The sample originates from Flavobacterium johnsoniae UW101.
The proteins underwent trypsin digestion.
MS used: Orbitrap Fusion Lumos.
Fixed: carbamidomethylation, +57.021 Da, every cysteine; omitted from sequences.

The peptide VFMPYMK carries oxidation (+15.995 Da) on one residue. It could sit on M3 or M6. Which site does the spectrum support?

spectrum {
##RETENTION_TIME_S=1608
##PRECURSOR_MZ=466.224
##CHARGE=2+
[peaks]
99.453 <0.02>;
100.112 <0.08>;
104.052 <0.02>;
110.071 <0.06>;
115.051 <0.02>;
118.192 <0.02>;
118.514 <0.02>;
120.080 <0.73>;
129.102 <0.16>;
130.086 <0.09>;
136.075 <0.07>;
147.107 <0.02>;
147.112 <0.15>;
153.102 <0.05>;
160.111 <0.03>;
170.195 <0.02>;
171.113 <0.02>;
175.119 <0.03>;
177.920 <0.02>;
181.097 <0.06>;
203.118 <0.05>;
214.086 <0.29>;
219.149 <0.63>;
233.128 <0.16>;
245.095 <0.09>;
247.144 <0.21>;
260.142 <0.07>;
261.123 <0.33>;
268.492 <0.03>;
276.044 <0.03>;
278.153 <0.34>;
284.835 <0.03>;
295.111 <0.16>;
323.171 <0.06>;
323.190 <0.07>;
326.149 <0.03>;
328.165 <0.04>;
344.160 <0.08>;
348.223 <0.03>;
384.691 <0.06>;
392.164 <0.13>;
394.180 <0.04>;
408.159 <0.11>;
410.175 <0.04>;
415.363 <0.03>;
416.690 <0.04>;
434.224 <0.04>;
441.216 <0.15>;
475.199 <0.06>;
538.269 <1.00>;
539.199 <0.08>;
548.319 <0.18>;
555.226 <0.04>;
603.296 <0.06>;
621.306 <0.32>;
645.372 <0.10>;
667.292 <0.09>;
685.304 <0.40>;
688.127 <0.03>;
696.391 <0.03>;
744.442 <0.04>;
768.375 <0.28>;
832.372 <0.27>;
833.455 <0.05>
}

When tested against y2 at 278.153, y3 at 441.216 and y4 at 538.269, the placement at M3 holds and the placement at M6 does not. The residue carrying it is M3: VFM[Oxidation]PYMK.

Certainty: 0.99
Fragment assignments: y1 at 147.112, y2 at 278.153, y3 at 441.216, y4 at 538.269, y5 at 685.304, y6 at 832.372, y6++ at 416.690, b2 at 247.144, b3 at 394.180, y1-H2O at 129.102, y1-NH3 at 130.086, y2-H2O at 260.142, y2-NH3 at 261.123, y5-CH4SO at 621.306, y6-CH4SO at 768.375, y6-CH4SO++ at 384.691, a2 at 219.149, precursor-CH4SO++ at 434.224, int. M[Oxidation]P at 245.095, int. FM[Oxidation] at 295.111, int. FM[Oxidation]P at 392.164, int. M[Oxidation]PY at 408.159, int. M[Oxidation]PYM at 539.199, int. FM[Oxidation]PY at 555.226, immonium M at 104.052, immonium F at 120.080, immonium Y at 136.075